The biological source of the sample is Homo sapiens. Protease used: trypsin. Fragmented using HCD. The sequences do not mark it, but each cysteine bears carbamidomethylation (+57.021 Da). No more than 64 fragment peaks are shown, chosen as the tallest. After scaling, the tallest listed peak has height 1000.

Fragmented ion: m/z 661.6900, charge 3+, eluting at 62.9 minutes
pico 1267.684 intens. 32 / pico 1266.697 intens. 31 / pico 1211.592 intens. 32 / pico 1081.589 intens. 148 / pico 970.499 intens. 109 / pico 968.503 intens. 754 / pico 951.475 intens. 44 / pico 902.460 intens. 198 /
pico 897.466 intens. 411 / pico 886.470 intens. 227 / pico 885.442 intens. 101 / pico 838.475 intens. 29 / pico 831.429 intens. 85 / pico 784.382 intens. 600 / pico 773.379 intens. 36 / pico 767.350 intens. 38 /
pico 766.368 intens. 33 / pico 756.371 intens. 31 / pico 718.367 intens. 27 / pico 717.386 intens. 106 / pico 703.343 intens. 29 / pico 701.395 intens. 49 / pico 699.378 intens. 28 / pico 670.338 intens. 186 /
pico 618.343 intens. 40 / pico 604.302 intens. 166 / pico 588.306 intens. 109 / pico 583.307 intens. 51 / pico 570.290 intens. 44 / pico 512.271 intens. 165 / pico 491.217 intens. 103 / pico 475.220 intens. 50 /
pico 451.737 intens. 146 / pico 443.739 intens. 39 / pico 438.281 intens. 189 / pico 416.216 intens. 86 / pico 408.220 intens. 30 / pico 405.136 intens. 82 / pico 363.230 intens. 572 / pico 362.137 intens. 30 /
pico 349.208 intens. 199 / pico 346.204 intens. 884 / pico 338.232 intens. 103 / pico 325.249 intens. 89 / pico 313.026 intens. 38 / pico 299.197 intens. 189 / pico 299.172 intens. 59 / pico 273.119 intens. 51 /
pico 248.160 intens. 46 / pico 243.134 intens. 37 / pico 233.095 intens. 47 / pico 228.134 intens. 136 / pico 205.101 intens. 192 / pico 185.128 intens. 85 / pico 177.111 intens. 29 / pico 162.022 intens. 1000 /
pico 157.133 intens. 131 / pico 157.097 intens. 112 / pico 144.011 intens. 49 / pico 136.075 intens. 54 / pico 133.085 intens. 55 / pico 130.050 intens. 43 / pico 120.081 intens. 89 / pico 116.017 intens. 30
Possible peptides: {"TM(+15.99)ELLINAIAINSAYTTK": "99%"}
Mods: oxidation on M2
Molecular formula: C87H147N21O29S
Protein's organism: Homo sapiens
Order not shown by the fragments: T1-L4, T17-K18
Fragment ions: Imm-Y = 136.075, y2 = 248.160, int NSA = 273.119, int INA = 299.172, y3 = 349.208, b4 = 491.217, y4 = 512.271, y5 = 583.307, b5 = 604.302, y6 = 670.338, b6-H2O = 699.378, b6 = 717.386, y7-H2O = 766.368, y7-NH3 = 767.350, y7 = 784.382, b7 = 831.429, b8-NH3 = 885.442, y8 = 897.466, b8 = 902.460, y9-NH3 = 951.475, y9 = 968.503, y10 = 1081.589